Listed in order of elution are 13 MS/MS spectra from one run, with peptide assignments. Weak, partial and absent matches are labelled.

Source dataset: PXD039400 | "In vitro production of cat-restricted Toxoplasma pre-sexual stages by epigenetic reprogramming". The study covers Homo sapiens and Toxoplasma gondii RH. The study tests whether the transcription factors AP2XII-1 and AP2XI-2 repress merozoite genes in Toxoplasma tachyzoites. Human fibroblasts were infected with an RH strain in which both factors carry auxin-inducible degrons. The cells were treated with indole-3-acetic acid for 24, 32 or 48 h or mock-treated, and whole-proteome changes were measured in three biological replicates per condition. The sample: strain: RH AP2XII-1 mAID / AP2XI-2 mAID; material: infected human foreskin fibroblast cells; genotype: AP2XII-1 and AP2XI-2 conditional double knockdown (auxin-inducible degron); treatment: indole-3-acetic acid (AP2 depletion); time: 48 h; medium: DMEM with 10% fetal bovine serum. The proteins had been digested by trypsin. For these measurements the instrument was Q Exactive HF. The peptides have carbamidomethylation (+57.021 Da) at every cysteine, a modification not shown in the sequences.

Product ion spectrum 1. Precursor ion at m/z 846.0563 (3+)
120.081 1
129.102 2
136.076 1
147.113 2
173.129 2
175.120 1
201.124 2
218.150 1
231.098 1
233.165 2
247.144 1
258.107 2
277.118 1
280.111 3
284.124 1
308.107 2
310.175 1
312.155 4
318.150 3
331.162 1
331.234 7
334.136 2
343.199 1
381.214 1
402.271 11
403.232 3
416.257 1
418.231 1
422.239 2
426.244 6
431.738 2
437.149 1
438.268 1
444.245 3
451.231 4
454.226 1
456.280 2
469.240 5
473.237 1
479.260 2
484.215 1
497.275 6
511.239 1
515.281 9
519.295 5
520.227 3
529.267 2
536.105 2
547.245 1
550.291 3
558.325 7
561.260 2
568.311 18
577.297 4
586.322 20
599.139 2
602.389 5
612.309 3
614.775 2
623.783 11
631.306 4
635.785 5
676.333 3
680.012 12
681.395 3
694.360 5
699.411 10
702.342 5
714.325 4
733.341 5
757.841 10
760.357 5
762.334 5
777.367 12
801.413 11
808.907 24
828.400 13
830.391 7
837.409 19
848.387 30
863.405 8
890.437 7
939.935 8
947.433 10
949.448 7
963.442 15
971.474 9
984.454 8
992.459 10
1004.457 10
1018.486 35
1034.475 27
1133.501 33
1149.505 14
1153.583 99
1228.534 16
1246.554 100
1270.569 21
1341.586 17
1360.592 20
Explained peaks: 147.113 = y1 +K, 519.295 = y4 +TRD, 777.367 = y6 +EE, 963.442 = y8 +DA, 1034.475 = y9 +A, 1149.505 = y10 +D, 1246.554 = y11 +P, 623.783 = y11++, 1360.592 = y12 +N, 939.935 = y16++, 1004.457 = y17++ +E, 201.124 = b2 +VT, 529.267 = b5 +EAQ, 848.387 = b7 +EW(kyn), 129.102 = y1-H2O, 631.306 = y5-NH3, 760.357 = y6-NH3, 830.391 = y7-H2O, 1228.534 = y11-H2O, 614.775 = y11-H2O++, 312.155 = b3-H2O, 173.129 = a2, 258.107 = internal ADA, 284.124 = internal PDA
Proposed peptide: VTEAQEW(kyn)LNTNPDADAEETRDK (85%)
PTMs: oxidation to kynurenine on W7 | Protein: Chaperonin protein BiP (BN1205_095730, A0A0F7V8D8) | Protein positions: 605-626 | Order not shown by the fragments: V1-T2, E3-Q5, L8-T10, D15-A16, T19-D21

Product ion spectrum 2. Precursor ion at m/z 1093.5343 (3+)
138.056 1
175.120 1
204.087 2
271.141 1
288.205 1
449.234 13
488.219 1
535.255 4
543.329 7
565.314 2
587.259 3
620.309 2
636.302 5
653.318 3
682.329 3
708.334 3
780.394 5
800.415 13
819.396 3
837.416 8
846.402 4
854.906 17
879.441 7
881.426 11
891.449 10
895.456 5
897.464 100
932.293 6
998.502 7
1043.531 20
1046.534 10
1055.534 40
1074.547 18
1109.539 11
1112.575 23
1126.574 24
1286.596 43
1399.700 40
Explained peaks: 175.120 = y1 +R, 288.205 = y2 +L, 543.329 = y5 +PSA, 800.415 = y7 +PC, 897.464 = y8 +P, 449.234 = y8++, 998.502 = y9 +T, 1055.534 = y10 +G, 1126.574 = y11 +A, 1286.596 = y12 +C, 1399.700 = y13 +L, 565.314 = b6, 780.394 = b8 +SQ, 837.416 = b9 +G, 1109.539 = b13, 819.396 = b20++, 854.906 = b21++ +A, 879.441 = y8-H2O, 682.329 = b17-H2O++, 846.402 = b21-NH3++, 881.426 = b22-H2O++, 271.141 = internal AQA
Proposed peptide: LAAHTASQGSAGGGGASGAQAAVLCAGTPPCPSALR via the M+1 peak (90%)
PTMs: only the fixed ones | Protein: Putative GCN1 (BN1205_024090, A0A0F7UX84) | Protein positions: 911-946 | Order not shown by the fragments: L1-A6, S7-Q8, S10-G13, G14-Q20, A22-V23, P30-C31, P32-A34

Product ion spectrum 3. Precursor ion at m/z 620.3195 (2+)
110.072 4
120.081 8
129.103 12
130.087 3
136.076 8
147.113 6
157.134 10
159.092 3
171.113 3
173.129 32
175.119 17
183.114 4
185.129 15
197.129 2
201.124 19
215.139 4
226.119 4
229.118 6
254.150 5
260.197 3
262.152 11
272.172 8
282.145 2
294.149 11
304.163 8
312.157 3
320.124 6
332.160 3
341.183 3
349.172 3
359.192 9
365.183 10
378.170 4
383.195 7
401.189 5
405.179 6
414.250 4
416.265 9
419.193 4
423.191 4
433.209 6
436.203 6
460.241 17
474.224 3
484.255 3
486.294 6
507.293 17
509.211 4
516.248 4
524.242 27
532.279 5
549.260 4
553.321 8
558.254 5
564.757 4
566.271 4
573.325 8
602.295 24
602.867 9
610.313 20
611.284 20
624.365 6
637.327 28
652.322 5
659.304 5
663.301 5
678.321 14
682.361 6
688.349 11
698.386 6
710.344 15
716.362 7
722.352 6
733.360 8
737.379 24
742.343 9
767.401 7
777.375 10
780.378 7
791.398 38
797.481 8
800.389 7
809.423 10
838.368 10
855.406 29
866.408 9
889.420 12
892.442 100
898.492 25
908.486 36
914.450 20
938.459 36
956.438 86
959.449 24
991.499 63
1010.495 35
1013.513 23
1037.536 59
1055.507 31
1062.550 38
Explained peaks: 147.113 = y1 +K, 294.149 = y2 +M(ox), 423.191 = y3 +E, 524.242 = y4 +T, 637.327 = y5 +L, 855.406 = y6 +W(diox), 956.438 = y7 +T, 1055.507 = y8 +V, 185.129 = b2 +LA, 129.103 = y1-H2O, 130.087 = y1-NH3, 359.192 = y3-CH4SO, 405.179 = y3-H2O, 460.241 = y4-CH4SO, 573.325 = y5-CH4SO, 791.398 = y6-CH4SO, 838.368 = y6-NH3, 419.193 = y6-H2O++, 892.442 = y7-CH4SO, 1062.550 = y9-CH4SO, 698.386 = b6-H2O, 157.134 = a2, 433.209 = internal TW(diox)L, 532.279 = internal VTW(diox)L, 159.092 = immonium W
Proposed peptide: LAVTW(diox)LTEM(ox)K (90%)
PTMs: dioxidation on W5 and oxidation on M9 | Protein: 26S proteasome non-ATPase regulatory subunit,putative (BN1205_073380, B9PKI5) | Protein positions: 130-139 | Order not shown by the fragments: L1-A2

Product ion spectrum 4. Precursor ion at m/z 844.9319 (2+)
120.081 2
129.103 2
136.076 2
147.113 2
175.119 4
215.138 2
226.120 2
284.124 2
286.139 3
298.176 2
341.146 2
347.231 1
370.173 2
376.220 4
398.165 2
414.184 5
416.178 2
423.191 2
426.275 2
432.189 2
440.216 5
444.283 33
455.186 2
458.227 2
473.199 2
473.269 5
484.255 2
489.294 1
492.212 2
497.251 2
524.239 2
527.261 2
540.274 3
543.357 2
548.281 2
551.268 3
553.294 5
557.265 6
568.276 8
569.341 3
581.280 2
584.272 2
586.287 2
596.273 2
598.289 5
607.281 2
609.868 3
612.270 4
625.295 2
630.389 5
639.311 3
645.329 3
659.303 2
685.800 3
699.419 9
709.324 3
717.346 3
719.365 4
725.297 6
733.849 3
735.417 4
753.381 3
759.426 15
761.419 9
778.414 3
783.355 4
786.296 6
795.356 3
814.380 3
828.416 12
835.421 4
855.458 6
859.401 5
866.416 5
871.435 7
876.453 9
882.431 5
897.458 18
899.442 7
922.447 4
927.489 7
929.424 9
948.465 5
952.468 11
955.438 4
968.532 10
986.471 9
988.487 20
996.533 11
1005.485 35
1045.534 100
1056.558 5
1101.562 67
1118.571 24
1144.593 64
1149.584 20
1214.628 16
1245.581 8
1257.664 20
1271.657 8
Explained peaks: 147.113 = y1 +K, 347.231 = y3 +SL, 444.283 = y4 +P, 543.357 = y5 +V, 630.389 = y6 +S, 761.419 = y7 +M, 876.453 = y8 +D, 1101.562 = y11 +GPA, 1214.628 = y12 +L, 1271.657 = y13 +G, 416.178 = b5, 473.199 = b6 +G, 586.287 = b7 +L, 129.103 = y1-H2O, 426.275 = y4-H2O, 398.165 = b5-H2O, 455.186 = b6-H2O, 568.276 = b7-H2O, 625.295 = b8-H2O, 835.421 = parent-NH3++, 226.120 = internal GPA, 284.124 = internal PAD, 298.176 = internal PSL, 341.146 = internal GPAD
Proposed peptide: GETGAGLGPADMSVPSLK via the M+2 peak (99%)
PTMs: none | Protein: Alpha-1 type II collagen, putative (BN1205_081090, B9QER9) | Protein positions: 601-618 | Order not shown by the fragments: G1-A5, G8-A10, S16-L17

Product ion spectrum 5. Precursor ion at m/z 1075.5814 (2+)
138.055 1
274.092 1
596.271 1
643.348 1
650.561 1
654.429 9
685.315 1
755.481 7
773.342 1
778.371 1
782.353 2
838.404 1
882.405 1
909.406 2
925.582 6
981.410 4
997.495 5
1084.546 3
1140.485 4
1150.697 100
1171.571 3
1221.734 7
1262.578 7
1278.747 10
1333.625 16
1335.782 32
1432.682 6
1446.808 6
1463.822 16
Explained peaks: 654.429 = y6, 755.481 = y7 +T, 925.582 = y9 +AV, 1150.697 = y12 +PGA, 1221.734 = y13 +A, 1278.747 = y14 +G, 1335.782 = y15 +G, 1463.822 = y16 +Q, 685.315 = b7, 1446.808 = y16-NH3, 909.406 = b10-H2O
Proposed peptide: AALEDGQQGGAPGAAVTPLLGVR via the M+2 peak (90%)
PTMs: none | Protein: Transcription elongation factor A TFIIS (BN1205_014110, A0A0F7USK4) | Protein positions: 86-108 | Order not shown by the fragments: A1-Q7, P12-A14, A15-V16, P18-R23

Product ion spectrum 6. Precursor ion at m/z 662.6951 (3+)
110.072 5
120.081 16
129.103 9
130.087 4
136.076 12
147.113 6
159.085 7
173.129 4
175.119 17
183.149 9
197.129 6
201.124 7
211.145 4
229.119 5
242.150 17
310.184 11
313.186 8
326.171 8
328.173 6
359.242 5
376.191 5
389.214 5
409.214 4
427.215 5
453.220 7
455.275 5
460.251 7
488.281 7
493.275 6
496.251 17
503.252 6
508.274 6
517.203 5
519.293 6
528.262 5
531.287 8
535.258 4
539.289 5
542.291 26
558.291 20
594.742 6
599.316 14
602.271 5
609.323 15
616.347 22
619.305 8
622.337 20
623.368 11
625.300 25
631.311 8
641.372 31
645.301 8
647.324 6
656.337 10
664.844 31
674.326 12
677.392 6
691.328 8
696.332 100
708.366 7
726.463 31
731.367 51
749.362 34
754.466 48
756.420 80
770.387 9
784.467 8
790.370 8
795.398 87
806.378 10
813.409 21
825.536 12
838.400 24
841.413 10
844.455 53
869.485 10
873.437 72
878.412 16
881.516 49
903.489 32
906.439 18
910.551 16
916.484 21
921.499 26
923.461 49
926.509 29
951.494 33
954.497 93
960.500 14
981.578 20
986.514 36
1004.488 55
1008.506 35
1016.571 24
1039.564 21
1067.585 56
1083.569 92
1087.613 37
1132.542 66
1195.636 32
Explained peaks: 175.119 = y1 +R, 389.214 = y3 +VD, 488.281 = y4 +V, 616.347 = y5 +Q, 731.367 = y6 +D, 844.455 = y7 +L, 1004.488 = y8 +C, 1132.542 = y10 +GA, 455.275 = b4, 641.372 = b6 +VS, 754.466 = b7 +I, 910.551 = b9 +VG, 981.578 = b10 +A, 599.316 = y5-NH3, 310.184 = b3-NH3, 623.368 = b6-H2O, 726.463 = a7
Proposed peptide: RLGQVSIVGACLDQVVDR via the M+1 peak (99%)
PTMs: only the fixed ones | Protein: CDP-diacylglycerol--inositol 3-phosphatidyltransferase (BN1205_040580, A0A0F7UUA3) | Protein positions: 100-117 | Order not shown by the fragments: R1-Q4, V5-S6, V16-D17

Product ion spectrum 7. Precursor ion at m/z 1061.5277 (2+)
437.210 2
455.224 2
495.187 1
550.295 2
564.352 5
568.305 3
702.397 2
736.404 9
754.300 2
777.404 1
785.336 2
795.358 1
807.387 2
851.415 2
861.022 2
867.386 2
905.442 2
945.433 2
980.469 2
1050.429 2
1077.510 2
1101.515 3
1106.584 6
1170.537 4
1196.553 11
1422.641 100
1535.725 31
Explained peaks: 564.352 = y4, 736.404 = y6 +GD, 980.469 = y8 +ED, 1196.553 = y10 +SE, 1422.641 = y12 +PE, 1535.725 = y13 +L, 455.224 = b5-H2O, 568.305 = b6-H2O
Proposed peptide: SLNASILPESEEDGDLYLR via the M+1 peak (90%)
PTMs: none | Order not shown by the fragments: S1-I6, P8-E9, S10-E11, E12-D13, G14-D15, L16-R19

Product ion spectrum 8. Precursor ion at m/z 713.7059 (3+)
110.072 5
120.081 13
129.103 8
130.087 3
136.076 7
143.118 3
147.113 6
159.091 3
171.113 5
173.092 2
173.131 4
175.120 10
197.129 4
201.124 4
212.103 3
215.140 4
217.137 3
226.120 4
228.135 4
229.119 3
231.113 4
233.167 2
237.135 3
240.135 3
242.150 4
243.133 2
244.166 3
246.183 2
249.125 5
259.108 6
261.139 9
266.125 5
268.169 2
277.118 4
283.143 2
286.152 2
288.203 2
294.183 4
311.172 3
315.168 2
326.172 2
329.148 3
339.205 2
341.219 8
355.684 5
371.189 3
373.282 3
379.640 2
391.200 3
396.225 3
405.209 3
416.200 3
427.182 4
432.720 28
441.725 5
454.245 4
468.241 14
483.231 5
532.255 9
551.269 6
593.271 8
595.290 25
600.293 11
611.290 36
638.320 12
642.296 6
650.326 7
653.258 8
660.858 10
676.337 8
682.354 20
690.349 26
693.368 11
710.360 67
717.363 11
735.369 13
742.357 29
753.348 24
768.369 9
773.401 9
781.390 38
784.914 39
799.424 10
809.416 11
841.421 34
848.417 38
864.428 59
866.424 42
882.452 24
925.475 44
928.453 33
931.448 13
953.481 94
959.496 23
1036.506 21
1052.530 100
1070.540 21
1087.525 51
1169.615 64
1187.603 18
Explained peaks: 532.255 = y4, 773.401 = y6 +IQ, 959.496 = y8 +SV, 483.231 = b4, 611.290 = b6 +AG, 710.360 = b7 +V, 355.684 = b7++, 781.390 = b8 +A, 391.200 = b8++, 882.452 = b9 +T, 441.725 = b9++, 953.481 = b10 +A, 1052.530 = b11 +V, 249.125 = y2-H2O, 642.296 = y5-H2O, 1070.540 = y9-NH3, 1169.615 = y10-NH3, 784.914 = y15-NH3++, 593.271 = b6-H2O, 864.428 = b9-H2O, 432.720 = b9-H2O++, 468.241 = b10-H2O++, 143.118 = internal VA-CO, 171.113 = internal VA, 173.092 = internal AT, 212.103 = internal NP, 228.135 = internal VQ, 242.150 = internal IQ, 266.125 = internal QH, 315.168 = internal VQS, 341.219 = internal VIQ, 110.072 = immonium H, 120.081 = immonium F
Proposed peptide: RNPDAGVATAVQSVIQHQTF (99%)
PTMs: none | Order not shown by the fragments: R1-D4, A5-G6, S13-V14, I15-Q16, H17-F20

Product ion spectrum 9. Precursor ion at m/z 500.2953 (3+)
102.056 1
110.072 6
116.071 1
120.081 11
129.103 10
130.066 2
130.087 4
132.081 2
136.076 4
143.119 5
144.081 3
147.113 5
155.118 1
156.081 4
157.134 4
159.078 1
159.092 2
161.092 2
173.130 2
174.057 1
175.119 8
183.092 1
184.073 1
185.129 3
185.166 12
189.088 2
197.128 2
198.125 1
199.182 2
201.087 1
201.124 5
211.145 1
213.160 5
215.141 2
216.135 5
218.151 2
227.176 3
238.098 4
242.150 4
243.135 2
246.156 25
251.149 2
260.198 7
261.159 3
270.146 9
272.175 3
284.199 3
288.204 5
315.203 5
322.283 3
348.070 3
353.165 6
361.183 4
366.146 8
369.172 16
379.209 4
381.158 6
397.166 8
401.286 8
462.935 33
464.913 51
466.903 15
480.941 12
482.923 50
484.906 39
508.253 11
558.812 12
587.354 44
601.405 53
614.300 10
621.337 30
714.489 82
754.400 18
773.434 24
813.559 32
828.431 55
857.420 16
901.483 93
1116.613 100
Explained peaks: 147.113 = y1 +K, 260.198 = y2 +L, 901.483 = y6, 1116.613 = y8 +SK, 558.812 = y8++, 213.160 = b2 +VL, 284.199 = b3 +A, 129.103 = y1-H2O, 130.087 = y1-NH3, 185.166 = a2, 315.203 = internal VSK, 120.081 = immonium F, 136.076 = immonium Y, 159.092 = immonium W
Proposed peptide: VLAVSKFW(diox)YLLK (85%)
PTMs: dioxidation on W8 | Protein: 60S ribosomal protein L18a (BN1205_072060, B9PLQ2) | Protein positions: 42-53 | Order not shown by the fragments: V1-L2, S5-K6, F7-L10

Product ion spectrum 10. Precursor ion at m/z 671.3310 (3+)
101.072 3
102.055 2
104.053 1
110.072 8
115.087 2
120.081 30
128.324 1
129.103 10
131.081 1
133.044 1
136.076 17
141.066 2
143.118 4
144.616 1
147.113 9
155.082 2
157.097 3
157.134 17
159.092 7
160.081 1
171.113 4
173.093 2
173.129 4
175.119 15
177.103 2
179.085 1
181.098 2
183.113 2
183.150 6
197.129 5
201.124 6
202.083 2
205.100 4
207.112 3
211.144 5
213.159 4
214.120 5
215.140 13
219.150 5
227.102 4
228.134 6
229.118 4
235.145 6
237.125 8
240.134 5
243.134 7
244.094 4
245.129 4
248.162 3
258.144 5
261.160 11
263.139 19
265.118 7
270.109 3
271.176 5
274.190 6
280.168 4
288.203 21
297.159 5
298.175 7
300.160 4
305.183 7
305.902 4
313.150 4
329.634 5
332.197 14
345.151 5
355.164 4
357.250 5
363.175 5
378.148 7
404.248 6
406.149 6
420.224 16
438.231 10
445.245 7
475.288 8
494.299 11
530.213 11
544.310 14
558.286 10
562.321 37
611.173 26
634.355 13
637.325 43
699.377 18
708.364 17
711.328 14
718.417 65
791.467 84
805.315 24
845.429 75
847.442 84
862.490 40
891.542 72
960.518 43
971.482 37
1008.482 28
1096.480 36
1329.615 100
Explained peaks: 147.113 = y1 +K, 305.183 = y3 +AS, 404.248 = y4 +V, 475.288 = y5 +A, 562.321 = y6 +S, 718.417 = y8 +GV, 847.442 = y9 +E, 960.518 = y10 +L, 530.213 = b5, 805.315 = b7 +QM(ox), 129.103 = y1-H2O, 544.310 = y6-H2O, 240.134 = internal VSA-H2O, 258.144 = internal VSA, 101.072 = immonium Q, 102.055 = immonium E, 104.053 = immonium M, 120.081 = immonium F
Proposed peptide: ADEDVQM(ox)FVLEGVSAVASK via the M+1 peak (99%)
PTMs: oxidation on M7 | Protein: Transportin-3 (BN1205_081450, V4ZEH7) | Protein positions: 876-894 | Order not shown by the fragments: A1-V5, Q6-M7, F8-V9, G12-V13, A17-S18

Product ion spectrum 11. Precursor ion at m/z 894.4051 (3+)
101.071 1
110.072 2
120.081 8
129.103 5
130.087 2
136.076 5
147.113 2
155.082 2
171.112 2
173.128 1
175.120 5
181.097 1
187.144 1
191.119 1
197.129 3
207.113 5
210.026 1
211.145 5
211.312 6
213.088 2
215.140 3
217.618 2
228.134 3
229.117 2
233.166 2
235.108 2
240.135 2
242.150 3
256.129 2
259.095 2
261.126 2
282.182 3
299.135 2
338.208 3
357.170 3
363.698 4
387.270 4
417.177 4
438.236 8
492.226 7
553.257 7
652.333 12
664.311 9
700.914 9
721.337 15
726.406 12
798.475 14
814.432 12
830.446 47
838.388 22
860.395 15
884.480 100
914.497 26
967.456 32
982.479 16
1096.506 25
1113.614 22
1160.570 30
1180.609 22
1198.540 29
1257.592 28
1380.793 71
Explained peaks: 147.113 = y1 +K, 438.236 = y4 +GSF, 553.257 = y5 +D, 652.333 = y6 +V, 967.456 = y8 +EW, 1096.506 = y9 +E, 235.108 = b2 +SF, 129.103 = y1-H2O, 130.087 = y1-NH3, 207.113 = a2, 101.071 = immonium Q, 120.081 = immonium F, 136.076 = immonium Y
Proposed peptide: SFDEYMNLQLQNTEEWVDGSFK via the M+1 peak (85%)
PTMs: none | Protein: Sm protein F (BN1205_034920, B6KTA7) | Protein positions: 37-58 | Order not shown by the fragments: S1-F2, D3-T13, E15-W16, G19-F21

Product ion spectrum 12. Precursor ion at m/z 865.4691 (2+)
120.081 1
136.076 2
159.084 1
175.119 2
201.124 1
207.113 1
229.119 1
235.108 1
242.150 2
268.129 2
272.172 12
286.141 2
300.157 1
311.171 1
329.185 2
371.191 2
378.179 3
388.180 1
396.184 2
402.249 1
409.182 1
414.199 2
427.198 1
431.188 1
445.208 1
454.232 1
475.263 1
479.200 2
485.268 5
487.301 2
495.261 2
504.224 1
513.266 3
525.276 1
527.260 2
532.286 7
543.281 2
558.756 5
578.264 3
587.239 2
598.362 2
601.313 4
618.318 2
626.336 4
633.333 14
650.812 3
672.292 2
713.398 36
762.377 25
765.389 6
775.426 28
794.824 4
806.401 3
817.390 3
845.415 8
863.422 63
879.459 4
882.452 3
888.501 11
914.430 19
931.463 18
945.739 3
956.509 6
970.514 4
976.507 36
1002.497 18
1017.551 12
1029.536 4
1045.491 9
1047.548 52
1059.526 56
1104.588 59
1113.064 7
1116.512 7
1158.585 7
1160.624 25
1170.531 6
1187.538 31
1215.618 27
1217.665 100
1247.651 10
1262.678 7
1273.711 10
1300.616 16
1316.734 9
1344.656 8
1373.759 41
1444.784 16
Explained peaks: 175.119 = y1 +R, 775.426 = y6, 888.501 = y7 +L, 1017.551 = y8 +E, 1104.588 = y9 +S, 1217.665 = y10 +L, 1316.734 = y11 +V, 1373.759 = y12 +G, 1444.784 = y13 +A, 286.141 = b3 +PST, 414.199 = b5 +AG, 513.266 = b6 +V, 475.263 = y4-NH3, 268.129 = b3-H2O, 396.184 = b5-H2O, 495.261 = b6-H2O, 485.268 = a6, 329.185 = internal TAGV, 601.313 = internal PWAFV, 120.081 = immonium F
Proposed peptide: PSTAGVLSELPWAFVR (99%)
PTMs: none | Protein: Uncharacterized protein (BN1205_070140, A0A125YG06) | Protein positions: 770-785 | Order not shown by the fragments: P1-T3, P11-V15

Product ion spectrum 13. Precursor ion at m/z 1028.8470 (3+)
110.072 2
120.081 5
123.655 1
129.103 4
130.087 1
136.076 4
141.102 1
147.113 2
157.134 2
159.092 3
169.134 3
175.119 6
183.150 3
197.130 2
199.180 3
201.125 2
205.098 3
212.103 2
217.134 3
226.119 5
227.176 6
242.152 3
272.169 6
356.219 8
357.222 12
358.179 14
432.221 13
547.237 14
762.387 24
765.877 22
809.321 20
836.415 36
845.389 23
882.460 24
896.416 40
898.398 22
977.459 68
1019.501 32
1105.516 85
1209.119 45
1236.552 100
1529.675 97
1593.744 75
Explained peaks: 175.119 = y1 +R, 432.221 = y3 +QE, 977.459 = y8, 1105.516 = y9 +Q, 1236.552 = y10 +M, 1593.744 = y13 +PLM(ox), 762.387 = b8, 845.389 = y14-NH3++, 199.180 = internal IL-CO, 205.098 = internal FG, 227.176 = internal IL, 242.152 = internal QI, 358.179 = internal PLM(ox), 120.081 = immonium F
Proposed peptide: SKEFGAAALFNQILPLM(ox)MQSTLEDQER via the M+1 peak (80%); alternatively SKEFGAAALFN(deam)QILPLM(ox)MQSTLEDQER (5%)
Protein: Putative U2 small nuclear ribonucleoprotein family protein (BN1205_044490, B9QFB9) | Protein positions: 604-630